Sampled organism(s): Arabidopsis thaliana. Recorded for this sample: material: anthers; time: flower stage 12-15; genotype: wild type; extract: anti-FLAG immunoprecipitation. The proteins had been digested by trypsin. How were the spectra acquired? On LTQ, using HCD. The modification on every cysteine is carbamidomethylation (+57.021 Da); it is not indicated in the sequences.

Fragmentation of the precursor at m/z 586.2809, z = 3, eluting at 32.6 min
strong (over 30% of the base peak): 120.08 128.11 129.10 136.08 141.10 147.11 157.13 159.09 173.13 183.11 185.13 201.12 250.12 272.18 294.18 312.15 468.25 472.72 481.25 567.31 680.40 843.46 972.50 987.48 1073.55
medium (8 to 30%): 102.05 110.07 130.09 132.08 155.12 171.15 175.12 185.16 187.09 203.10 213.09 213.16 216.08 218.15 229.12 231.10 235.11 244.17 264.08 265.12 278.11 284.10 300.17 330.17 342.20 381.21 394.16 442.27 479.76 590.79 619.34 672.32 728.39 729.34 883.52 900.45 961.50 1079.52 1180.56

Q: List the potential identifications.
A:
* IWNYTCDGKPEVFK, near certain, 99%

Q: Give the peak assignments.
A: 147.11: y1 +K, 294.18: y2 +F, 619.34: y5 +PEV, 1079.52: y9, 1180.56: y10 +T, 590.79: y10^2, 672.32: y11^2 +Y, 729.34: y12^2 +N, 300.17: b2 +IW, 129.10: y1-H2O, 130.09: y1-NH3, 272.18: a2, 102.05: imm. E, 120.08: imm. F, 136.08: imm. Y, 159.09: imm. W
Further peaks fit a co-eluting peptide: VTEYIVSSFK, 2+, precursor 586.82. Ions: 201.12: b2, 330.17: b3, 381.21: y3, 468.25: y4, 567.31: y5, 680.40: y6, 843.46: y7, 972.50: y8, 1073.55: y9